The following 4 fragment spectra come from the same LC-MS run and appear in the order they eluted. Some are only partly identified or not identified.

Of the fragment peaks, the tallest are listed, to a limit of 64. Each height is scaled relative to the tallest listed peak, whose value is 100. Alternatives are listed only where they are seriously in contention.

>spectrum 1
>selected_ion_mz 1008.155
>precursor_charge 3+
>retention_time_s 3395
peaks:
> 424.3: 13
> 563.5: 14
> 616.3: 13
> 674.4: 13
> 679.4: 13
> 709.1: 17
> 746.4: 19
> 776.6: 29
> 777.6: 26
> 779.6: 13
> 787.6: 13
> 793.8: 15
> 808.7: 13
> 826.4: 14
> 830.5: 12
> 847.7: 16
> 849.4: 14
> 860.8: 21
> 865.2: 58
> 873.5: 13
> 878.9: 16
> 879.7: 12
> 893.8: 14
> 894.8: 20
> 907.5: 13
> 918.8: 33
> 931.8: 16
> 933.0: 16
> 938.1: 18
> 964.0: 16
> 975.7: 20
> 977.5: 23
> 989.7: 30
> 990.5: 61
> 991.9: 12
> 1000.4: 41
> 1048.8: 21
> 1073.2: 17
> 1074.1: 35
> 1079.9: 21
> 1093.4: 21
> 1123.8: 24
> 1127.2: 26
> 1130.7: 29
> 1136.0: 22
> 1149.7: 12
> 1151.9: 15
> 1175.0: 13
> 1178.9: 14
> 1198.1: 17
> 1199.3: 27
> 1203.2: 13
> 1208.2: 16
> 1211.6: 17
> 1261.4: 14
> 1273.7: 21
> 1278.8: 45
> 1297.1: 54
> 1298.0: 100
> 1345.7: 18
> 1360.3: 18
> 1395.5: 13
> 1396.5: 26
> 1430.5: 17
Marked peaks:
- y23+++, 865.2
- y16++, 893.8
- y25+++, 931.8
- y9, 977.5
- y10, 1048.8
- b19++, 1073.2
- y19++, 1079.9
- b20++, 1123.8
- y11, 1149.7
- y12, 1278.8
- y23++, 1297.1
- b24++, 1345.7
- b25++, 1395.5
Potential peptides:
1. TEAEPTHVNEEKLEHETAVTVSEEVSK: fairly high, 90%
Taxon: Homo sapiens; Precursor neutral mass: 3021.443 Da

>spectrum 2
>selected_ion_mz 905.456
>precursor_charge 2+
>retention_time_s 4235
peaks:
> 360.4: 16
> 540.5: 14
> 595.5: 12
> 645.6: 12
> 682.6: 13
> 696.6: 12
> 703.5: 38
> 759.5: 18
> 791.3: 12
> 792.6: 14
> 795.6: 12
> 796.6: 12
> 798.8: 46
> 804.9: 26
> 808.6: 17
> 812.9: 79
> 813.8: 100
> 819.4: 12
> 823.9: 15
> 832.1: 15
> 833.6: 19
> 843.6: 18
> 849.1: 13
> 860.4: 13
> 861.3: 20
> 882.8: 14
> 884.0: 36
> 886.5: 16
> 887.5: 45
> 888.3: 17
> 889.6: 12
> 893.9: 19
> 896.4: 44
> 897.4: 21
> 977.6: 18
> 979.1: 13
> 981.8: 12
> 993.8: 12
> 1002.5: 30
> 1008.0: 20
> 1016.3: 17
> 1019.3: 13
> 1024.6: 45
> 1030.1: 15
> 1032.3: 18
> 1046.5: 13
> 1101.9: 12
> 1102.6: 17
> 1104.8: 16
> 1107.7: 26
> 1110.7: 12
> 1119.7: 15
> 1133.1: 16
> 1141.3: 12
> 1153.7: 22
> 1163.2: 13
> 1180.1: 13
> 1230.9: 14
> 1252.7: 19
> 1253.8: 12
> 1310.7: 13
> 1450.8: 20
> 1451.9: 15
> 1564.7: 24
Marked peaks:
- y3, 360.4
- p-H2O++, 896.4
- b8, 1046.5
- b12, 1450.8
- b12 isotope, 1451.9
- b13, 1564.7
Potential peptides:
1. ERFFIKPQSMGENAR: fairly high, 90%
Taxon: Homo sapiens; Precursor neutral mass: 1808.897 Da

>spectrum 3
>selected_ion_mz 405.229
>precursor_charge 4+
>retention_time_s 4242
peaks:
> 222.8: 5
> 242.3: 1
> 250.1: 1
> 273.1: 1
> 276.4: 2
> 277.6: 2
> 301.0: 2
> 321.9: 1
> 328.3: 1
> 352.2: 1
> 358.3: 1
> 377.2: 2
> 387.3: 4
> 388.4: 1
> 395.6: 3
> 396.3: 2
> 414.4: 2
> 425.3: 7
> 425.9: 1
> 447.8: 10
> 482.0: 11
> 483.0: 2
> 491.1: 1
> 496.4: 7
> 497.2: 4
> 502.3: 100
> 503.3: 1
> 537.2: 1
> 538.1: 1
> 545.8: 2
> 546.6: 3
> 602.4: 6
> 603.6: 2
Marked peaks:
- b9++, 482.0
- b5, 502.3
- b5 isotope, 503.3
- b11++, 546.6
- y12++, 602.4
Potential peptides:
1. TLSLSYNALGAPALAR: low, 60%
Precursor neutral mass: 1616.887 Da

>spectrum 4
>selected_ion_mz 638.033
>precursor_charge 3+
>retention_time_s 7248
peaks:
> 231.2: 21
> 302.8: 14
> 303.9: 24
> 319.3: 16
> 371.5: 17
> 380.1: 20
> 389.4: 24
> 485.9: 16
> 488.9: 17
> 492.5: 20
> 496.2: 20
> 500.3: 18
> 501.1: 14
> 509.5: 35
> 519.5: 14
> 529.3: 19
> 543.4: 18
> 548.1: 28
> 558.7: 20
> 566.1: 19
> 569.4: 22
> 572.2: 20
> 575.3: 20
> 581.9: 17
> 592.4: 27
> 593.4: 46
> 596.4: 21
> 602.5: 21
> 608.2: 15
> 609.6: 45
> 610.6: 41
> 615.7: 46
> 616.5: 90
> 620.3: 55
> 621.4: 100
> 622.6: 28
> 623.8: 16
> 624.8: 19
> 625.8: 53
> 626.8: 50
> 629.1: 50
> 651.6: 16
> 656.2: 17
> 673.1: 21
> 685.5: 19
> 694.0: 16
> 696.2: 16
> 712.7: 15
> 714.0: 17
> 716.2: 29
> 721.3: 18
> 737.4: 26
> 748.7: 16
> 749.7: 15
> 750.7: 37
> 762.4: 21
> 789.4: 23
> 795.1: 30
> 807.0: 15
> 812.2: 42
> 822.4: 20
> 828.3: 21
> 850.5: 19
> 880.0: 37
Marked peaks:
- y3, 389.4
- b5-H2O, 492.5
- b14++, 592.4
- y5, 616.5
- y16++, 737.4
- b18++, 812.2
Potential peptides:
1. VLLLAGSSAGGTGVLLNVDR: fairly high, 90%
Taxon: Homo sapiens; Precursor neutral mass: 1911.077 Da

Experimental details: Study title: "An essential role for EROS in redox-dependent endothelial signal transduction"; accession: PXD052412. Sample source (organism): Homo sapiens. Sample conditions: strain: HUVEC; material: cells. Peptides were produced with trypsin as the protease. Acquired on LTQ Orbitrap Elite with CID. Low-resolution MS/MS; allow 0.5 m/z on fragment masses.